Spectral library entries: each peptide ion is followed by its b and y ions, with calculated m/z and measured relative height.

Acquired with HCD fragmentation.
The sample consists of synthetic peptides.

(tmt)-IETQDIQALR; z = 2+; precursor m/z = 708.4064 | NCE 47
175.119:77.00%(y1) 288.203:9.00%(y2) 343.254:37.01%(b1) 359.240:11.00%(y3) 472.297:46.00%(b2) 487.299:7.00%(y4) 573.345:20.00%(b3) 600.383:52.98%(y5) 701.403:12.00%(b4) 715.410:4.00%(y6)
816.430:100.00%(b5) 843.468:3.00%(y7) 929.514:7.00%(b6) 944.516:5.00%(y8) 1057.573:3.00%(b7) 1073.559:4.00%(y9)

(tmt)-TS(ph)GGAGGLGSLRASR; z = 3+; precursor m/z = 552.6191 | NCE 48
175.119:100.00%(y1) 245.148:3.00%(y4 2+) 262.151:17.00%(y2) 301.690:7.00%(y5 2+) 331.218:18.01%(b1) 333.188:40.99%(y3) 345.206:6.00%(y6 2+) 373.717:6.00%(y7 2+) 430.259:6.00%(y8 2+) 458.770:4.00%(y9 2+)
487.281:11.00%(y10 2+) 489.289:3.00%(y4) 522.799:4.00%(y11 2+) 551.310:7.00%(y12 2+) 555.238:3.00%(b3) 579.821:9.00%(y13 2+) 602.373:2.00%(y5) 612.259:17.00%(b4) 746.427:4.00%(y7) 797.339:4.00%(b7)
916.532:2.00%(y9) 973.554:4.00%(y10)

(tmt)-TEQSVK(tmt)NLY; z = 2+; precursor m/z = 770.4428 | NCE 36
182.081:1.00%(y1) 295.165:1.00%(y2) 331.218:40.99%(b1) 433.271:4.00%(y5 2+) 460.260:60.01%(b2) 566.342:45.00%(b6 2+) 588.319:45.00%(b3) 605.337:1.00%(y8 2+) 623.364:100.00%(b7 2+) 675.351:62.01%(b4)
679.906:34.01%(b8 2+) 766.466:46.00%(y4) 774.419:38.99%(b5) 865.534:13.00%(y5) 952.567:17.00%(y6) 1080.625:14.00%(y7) 1131.677:2.00%(b6) 1209.668:12.00%(y8)

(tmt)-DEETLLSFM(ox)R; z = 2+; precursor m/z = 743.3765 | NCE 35
175.119:100.00%(y1) 345.197:85.01%(b1) 474.240:38.99%(b2) 556.255:8.00%(y4) 603.282:49.00%(b3) 704.330:68.99%(b4) 817.414:100.00%(b5) 883.471:8.00%(y7) 930.498:68.99%(b6) 1017.530:56.01%(b7)
1141.556:7.00%(y9) 1164.599:8.00%(b8) 1311.634:7.00%(b9)

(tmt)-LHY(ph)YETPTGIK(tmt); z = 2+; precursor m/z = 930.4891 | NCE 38
343.254:77.98%(b1) 376.276:100.00%(y1) 480.313:50.98%(b2) 489.360:20.00%(y2) 546.381:26.00%(y3) 647.429:10.00%(y4) 723.343:28.00%(b3) 744.482:91.99%(y5) 759.366:10.00%(y10 2+) 845.529:25.00%(y6)
886.406:18.99%(b4) 974.572:17.00%(y7) 1015.449:27.00%(b5) 1116.496:11.00%(b6) 1137.635:18.99%(y8) 1517.724:7.00%(y10)

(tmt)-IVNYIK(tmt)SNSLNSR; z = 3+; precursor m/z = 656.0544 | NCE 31
175.119:28.00%(y1) 262.151:7.00%(y2) 343.254:50.98%(b1) 442.323:23.00%(b2) 489.278:9.00%(y4) 556.366:21.00%(b3) 567.825:10.00%(y8 2+) 576.310:10.00%(y5) 595.389:48.00%(b6 2+) 624.367:21.00%(y9 2+)
638.905:16.00%(b7 2+) 695.927:21.00%(b8 2+) 705.899:14.00%(y10 2+) 719.429:28.00%(b4) 739.443:37.99%(b9 2+) 762.920:50.98%(y11 2+) 777.385:21.00%(y7) 795.985:38.99%(b10 2+) 812.454:100.00%(y12 2+) 832.513:11.00%(b5)
853.006:40.99%(b11 2+) 896.522:62.01%(b12 2+) 1134.643:12.00%(y8)

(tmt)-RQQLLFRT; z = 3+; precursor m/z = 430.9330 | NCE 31
120.066:14.00%(y1) 193.639:16.00%(b1 2+) 257.669:12.00%(b2 2+) 268.663:3.00%(y4 2+) 276.167:6.00%(y2) 321.698:14.00%(b3 2+) 378.240:29.00%(b4 2+) 386.271:13.00%(b1) 423.235:56.01%(y3) 434.782:54.00%(b5 2+)
508.316:46.00%(b6 2+) 514.330:35.01%(b2) 536.319:100.00%(y4) 649.403:30.00%(y5) 755.473:5.00%(b4) 777.462:11.00%(y6) 868.557:8.00%(b5) 905.520:9.00%(y7)

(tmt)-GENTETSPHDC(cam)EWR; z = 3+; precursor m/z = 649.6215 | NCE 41
175.119:43.99%(y1) 287.192:16.00%(b1) 361.198:87.01%(y2) 416.234:52.00%(b2) 451.682:66.02%(y6 2+) 490.241:9.00%(y3) 500.209:17.00%(y7 2+) 530.277:83.01%(b3) 591.783:4.00%(b9 2+) 631.325:83.01%(b4)
650.271:95.02%(y4) 760.367:83.01%(b5) 765.298:100.00%(y5) 793.833:1.00%(b12 2+) 861.415:29.00%(b6) 902.357:49.00%(y6) 948.447:22.00%(b7) 999.410:62.99%(y7) 1086.442:16.00%(y8) 1187.490:15.00%(y9)
1316.532:4.00%(y10) 1417.580:1.00%(y11)

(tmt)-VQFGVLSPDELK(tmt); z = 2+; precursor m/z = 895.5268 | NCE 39
329.239:89.99%(b1) 376.276:81.01%(y1) 457.297:87.01%(b2) 489.360:42.99%(y2) 604.366:29.00%(b3) 618.402:68.02%(y3) 661.387:64.99%(b4) 733.429:12.00%(y4) 760.456:66.02%(b5) 830.482:100.00%(y5)
873.540:49.00%(b6) 917.514:33.01%(y6) 960.572:48.00%(b7) 1030.598:27.00%(y7) 1129.667:5.00%(y8) 1172.651:20.00%(b9) 1186.688:15.00%(y9) 1301.694:9.00%(b10) 1333.756:12.00%(y10) 1414.778:4.00%(b11)
1461.815:7.00%(y11)

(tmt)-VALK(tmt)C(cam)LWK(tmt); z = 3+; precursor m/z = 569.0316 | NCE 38
329.239:68.02%(b1) 376.276:70.02%(y1) 400.276:48.00%(b2) 435.812:37.01%(b4 2+) 513.360:30.00%(b3) 515.828:42.99%(b5 2+) 562.355:74.02%(y2) 572.370:56.01%(b6 2+) 596.867:29.00%(y5 2+) 653.409:34.01%(y6 2+)
665.409:28.00%(b7 2+) 675.439:24.00%(y3) 688.928:100.00%(y7 2+) 835.470:30.00%(y4) 870.618:3.00%(b4) 1143.732:4.00%(b6) 1192.728:3.00%(y5)

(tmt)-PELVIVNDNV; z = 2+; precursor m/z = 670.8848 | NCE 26
232.129:16.00%(y2) 347.156:6.00%(y3) 456.266:2.00%(b2) 461.199:9.00%(y4) 560.267:5.00%(y5) 569.350:10.00%(b3) 668.418:58.98%(b4) 673.352:2.00%(y6) 781.502:100.00%(b5) 880.570:58.98%(b6)
994.613:13.00%(b7) 1109.640:14.00%(b8) 1223.683:2.00%(b9)